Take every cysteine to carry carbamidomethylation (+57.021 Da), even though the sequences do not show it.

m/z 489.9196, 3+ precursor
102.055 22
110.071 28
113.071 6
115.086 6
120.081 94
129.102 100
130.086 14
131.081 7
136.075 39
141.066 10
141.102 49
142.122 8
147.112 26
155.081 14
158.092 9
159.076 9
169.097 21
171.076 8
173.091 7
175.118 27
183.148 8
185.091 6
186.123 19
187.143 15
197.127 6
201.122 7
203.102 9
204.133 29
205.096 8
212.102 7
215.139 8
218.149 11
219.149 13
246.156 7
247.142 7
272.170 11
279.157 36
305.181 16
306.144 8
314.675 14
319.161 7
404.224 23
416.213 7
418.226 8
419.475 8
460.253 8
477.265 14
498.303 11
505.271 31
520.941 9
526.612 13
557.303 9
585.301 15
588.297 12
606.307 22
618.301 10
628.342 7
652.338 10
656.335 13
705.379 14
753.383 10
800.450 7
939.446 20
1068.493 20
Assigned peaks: 175.12: y1, 246.16: y2, 404.22: y4, 505.27: y5, 652.34: y6, 753.38: y7, 939.45: y9, 1068.49: y10, 215.14: b2, 158.09: y1-NH3, 618.30: y12-H2O^2, 197.13: b2-H2O, 187.14: a2, 306.14: internal FTG, 416.21: internal TGKE, 102.06: E immonium, 120.08: F immonium
Peptide: ITGKEGETFTGTAR
Assignment confidence: 99%
PTMs: none
Monoisotopic mass: 1466.7365 Da
Explained intensity: 31%
Cleavages seen: 9 of 13
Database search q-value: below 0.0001
Protein match: dihydroxy-acid dehydratase (PHATRDRAFT_20547, B7G0B2)
Residues: 391-404
Neutral mass: 1466.737 Da

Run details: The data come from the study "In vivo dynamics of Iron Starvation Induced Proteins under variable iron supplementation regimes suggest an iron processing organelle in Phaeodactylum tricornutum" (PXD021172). organism=Phaeodactylum tricornutum. Digestion protease: trypsin. Acquired on Q Exactive Plus.